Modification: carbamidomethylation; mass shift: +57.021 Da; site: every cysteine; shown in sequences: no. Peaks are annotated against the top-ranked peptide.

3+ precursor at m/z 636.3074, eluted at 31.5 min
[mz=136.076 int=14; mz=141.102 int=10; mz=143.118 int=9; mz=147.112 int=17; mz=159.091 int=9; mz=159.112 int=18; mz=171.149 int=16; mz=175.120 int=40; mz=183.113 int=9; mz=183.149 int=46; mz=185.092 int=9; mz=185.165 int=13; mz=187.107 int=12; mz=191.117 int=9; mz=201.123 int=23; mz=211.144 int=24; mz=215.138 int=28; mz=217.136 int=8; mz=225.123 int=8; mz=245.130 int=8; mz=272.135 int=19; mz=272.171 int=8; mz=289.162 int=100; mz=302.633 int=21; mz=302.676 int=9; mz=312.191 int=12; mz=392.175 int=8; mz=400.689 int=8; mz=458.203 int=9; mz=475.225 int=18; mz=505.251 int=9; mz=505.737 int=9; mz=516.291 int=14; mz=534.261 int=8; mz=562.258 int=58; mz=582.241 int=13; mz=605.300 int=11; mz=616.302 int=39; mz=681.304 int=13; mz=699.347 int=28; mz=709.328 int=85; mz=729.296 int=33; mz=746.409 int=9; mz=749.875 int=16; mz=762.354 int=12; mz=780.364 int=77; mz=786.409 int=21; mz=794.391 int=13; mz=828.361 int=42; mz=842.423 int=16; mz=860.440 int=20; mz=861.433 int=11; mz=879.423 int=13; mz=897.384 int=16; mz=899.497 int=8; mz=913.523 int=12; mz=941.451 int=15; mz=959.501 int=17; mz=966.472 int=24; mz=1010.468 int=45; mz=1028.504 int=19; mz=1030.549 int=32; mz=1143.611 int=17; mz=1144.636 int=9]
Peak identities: 175.120 (y1) | 289.162 (y2) | 475.225 (y4) | 562.258 (y5) | 709.328 (y6) | 780.364 (y7) | 879.423 (y8) | 966.472 (y9) | 729.296 (b7) | 828.361 (b8) | 941.451 (b9) | 272.135 (y2-NH3) | 458.203 (y4-NH3) | 762.354 (y7-H2O) | 861.433 (y8-H2O) | 1010.468 (b10-H2O) | 505.737 (b10-H2O++) | 159.112 (int(SV-CO)) | 183.113 (int(LS-H2O)) | 187.107 (int(SV)) | 201.123 (int(LS))
Proposed peptide: FTGHNGDVLSVAFSADNR (prob. 0.99)
Formula: C82H123N25O28 | Mass error: +1.8 ppm | Share of listed intensity explained: 50% | Bond coverage: 10 of 17 | From protein: Small ribosomal subunit protein RACK1 (EmuJ_001132500, A0A068YN68) | Position in protein: 101-118 | Order taken from the database: F1-D7, A15-D16

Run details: Taxonomy: Echinococcus multilocularis. Sample details: material: metacestode vesicle tissue; method: nanoLC C18, Q Exactive, data-dependent label-free. Peptides were produced with trypsin as the protease. Method used for fragmentation: HCD.